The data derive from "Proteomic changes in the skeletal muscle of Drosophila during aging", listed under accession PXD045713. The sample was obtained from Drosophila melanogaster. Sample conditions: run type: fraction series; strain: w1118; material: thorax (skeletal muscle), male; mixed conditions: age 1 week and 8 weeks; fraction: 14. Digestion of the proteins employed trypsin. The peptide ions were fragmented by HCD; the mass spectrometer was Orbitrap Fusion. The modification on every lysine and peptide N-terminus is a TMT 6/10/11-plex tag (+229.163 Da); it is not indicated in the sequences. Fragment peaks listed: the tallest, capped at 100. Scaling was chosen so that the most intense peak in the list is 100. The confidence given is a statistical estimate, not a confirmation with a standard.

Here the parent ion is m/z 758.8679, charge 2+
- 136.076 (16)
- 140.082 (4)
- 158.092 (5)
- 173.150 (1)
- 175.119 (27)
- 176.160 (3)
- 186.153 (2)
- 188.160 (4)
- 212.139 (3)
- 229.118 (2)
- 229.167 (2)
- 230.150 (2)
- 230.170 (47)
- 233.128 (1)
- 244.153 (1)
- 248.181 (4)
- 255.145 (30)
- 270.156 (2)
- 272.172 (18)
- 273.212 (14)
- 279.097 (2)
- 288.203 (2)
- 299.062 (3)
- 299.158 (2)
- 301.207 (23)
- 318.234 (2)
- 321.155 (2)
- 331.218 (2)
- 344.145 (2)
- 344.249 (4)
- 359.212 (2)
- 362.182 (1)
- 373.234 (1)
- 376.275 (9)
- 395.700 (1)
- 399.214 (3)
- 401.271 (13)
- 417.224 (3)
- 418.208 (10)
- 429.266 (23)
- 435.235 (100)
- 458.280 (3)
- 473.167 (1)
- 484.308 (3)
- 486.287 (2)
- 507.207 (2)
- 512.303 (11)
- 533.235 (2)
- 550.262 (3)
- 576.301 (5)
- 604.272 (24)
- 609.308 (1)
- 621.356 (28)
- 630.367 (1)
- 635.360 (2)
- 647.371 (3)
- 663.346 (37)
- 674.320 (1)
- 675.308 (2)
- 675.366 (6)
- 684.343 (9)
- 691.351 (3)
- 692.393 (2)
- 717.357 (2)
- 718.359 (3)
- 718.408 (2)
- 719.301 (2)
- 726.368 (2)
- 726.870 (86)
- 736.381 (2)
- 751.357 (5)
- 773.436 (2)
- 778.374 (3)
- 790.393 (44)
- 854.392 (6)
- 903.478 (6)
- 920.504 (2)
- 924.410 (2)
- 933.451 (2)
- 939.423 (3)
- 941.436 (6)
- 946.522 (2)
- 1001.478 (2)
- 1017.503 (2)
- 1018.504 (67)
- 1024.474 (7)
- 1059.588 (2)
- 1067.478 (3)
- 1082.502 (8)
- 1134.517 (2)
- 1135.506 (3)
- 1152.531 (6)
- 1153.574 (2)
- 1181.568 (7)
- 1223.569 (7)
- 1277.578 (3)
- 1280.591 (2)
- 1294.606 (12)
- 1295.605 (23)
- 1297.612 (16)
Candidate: AQM(ox)YDLDYPR
Chance of being right: 99%
Modifications: oxidation on M3; Elemental formula: C64[13C]4H102N15[15N]O21S; Share of listed intensity explained: 71%; Cleavages seen: 9 of 9; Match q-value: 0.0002; Neutral mass: 1515.721 Da
Assigned peaks: y3+ (435.235); parent-CH4SO++ (726.870); b7-CH4SO+ (1018.504); cleaved tag (230.170); b5-CH4SO+ (790.393); y5+ (663.346); y2-NH3+ (255.145); y1+ (175.119); b1+ (301.207); b2+ (429.266); y2+ (272.172); imm(Y) (136.076); a1+ (273.212); a2+ (401.271); b3-CH4SO+ (512.303); y3-NH3+ (418.208); b7+ (1082.502); y8-CH4SO+ (1024.474); b8-CH4SO+ (1181.568); b4-CH4SO+ (675.366); y9-CH4SO+ (1152.531); b6-CH4SO+ (903.478); y7+ (941.436); b5+ (854.392); y1-NH3+ (158.092); b3+ (576.301); y6+ (778.374); y3-H2O+ (417.224); y4+ (550.262); y7-NH3+ (924.410); internal-DLD (344.145); y4-NH3+ (533.235); internal-YDLD (507.207)